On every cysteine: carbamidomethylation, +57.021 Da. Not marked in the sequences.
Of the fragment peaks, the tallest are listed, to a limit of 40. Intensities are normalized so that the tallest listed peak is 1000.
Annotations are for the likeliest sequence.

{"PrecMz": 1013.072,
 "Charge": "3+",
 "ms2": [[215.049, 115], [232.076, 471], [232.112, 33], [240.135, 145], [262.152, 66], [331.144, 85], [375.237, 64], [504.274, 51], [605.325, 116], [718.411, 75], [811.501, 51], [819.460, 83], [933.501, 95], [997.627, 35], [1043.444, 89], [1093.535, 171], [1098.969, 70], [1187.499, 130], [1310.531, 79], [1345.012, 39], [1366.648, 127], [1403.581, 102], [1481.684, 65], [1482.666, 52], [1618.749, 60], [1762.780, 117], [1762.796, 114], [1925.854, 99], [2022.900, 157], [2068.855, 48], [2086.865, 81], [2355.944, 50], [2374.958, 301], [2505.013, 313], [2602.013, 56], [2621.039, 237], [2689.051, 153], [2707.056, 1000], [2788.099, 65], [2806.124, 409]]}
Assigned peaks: 2707.056 y22, 232.076 b2, 2806.124 y23, 2505.013 y20, 1093.535 y9, 2689.051 y22-H2O, 1187.499 y19++, 1366.648 y11, 1762.780 y15, 605.325 y5, 1403.581 y23++, 1925.854 y16, 933.501 y8, 1043.444 y17++, 331.144 b3, 819.460 y7, 1310.531 y21++, 718.411 y6, 1098.969 y18-NH3++, 262.152 y2, 1481.684 y12, 375.237 y3, 1618.749 y13, 2602.013 y21-H2O, 504.274 y4, 2355.944 y19-H2O, 2068.855 y17-NH3
Putative IDs:
  ACVSDMCQCYGSHDCLCNTLTEISR (prob. 99%)
Monoisotopic mass: 3036.1963 Da
Share of listed intensity explained: 75%
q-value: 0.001
Source protein: Uncharacterized protein muc5.2 (muc5.2, A0AB32TF33)
Location: 274-298

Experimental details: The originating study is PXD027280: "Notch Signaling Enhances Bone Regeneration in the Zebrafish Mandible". Sample species: Danio rerio. Experimental condition: material: regenerating mandible tissue. Proteins were digested with trypsin. The instrument was Q Exactive HF. Fragment m/z values are singly charged equivalents where a charge could be assigned, and as recorded otherwise.